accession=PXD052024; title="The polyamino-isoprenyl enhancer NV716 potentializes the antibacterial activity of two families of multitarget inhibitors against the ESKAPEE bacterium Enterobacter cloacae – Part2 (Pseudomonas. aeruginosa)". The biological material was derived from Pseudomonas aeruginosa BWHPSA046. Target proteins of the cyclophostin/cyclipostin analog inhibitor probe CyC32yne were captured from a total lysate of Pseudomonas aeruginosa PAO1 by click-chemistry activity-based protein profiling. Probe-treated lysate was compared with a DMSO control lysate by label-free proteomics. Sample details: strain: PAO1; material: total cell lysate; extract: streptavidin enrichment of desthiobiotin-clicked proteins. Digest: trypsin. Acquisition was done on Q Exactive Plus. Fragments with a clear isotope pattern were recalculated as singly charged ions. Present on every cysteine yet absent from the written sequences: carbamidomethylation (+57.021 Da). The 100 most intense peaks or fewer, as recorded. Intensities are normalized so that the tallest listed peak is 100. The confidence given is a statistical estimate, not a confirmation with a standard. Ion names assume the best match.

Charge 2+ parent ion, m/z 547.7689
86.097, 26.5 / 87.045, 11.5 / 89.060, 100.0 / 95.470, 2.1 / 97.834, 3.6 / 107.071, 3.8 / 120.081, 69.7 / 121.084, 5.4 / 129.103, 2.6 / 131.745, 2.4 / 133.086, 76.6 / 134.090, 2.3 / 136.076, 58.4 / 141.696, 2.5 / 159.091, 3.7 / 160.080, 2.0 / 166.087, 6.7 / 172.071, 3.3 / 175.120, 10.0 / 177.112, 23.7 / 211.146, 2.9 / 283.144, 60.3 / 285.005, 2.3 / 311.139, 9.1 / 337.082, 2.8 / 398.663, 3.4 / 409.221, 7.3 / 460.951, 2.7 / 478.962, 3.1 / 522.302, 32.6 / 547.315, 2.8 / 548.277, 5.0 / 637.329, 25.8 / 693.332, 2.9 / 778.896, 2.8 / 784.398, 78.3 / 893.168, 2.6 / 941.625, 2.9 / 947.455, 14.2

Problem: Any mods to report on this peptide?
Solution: No, none to report.

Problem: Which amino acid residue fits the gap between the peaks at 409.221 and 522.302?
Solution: A residue mass of 113.084, that of leucine or isoleucine (L/I), matches the observed gap of 113.081.

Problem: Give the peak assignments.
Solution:
y(1) +R 175.120
y(3) +YA 409.221
y(4) +L 522.302
y(5) +D 637.329
y(6) +F 784.398
y(7) +Y 947.455
b(2) +FY 311.139
a(2) 283.144
imm(L/I) 86.097
imm(F) 120.081
imm(Y) 136.076
imm(F) isotope 121.084

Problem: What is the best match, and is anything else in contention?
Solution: {"FYFDLYAR": 0.99}